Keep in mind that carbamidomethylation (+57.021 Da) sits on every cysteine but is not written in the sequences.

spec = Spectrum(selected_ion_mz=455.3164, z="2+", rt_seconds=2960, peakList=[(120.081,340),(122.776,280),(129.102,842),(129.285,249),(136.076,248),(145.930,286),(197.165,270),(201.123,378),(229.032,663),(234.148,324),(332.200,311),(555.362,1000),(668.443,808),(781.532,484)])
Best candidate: KLLPAVLR
Estimated probability: 90%
Chemical formula: C43H80N12O9
Calculated monoisotopic mass: 908.6171 Da
Mass error: +1.2 ppm
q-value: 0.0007
Protein's organism: Homo sapiens
Neutral mass: 908.618 Da
Residues whose order the peaks leave open: P4-R8
Assigned peaks:
* 555.362 = y(5)
* 668.443 = y(6)
* 781.532 = y(7)

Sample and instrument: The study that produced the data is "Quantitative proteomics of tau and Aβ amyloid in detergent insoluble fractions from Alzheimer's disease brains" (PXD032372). Taxon: Homo sapiens. Recorded for this sample: material: frontal cortex; clinical group: Alzheimer's disease. Proteolytic enzyme: trypsin. Run on Orbitrap Eclipse, fragmented with HCD.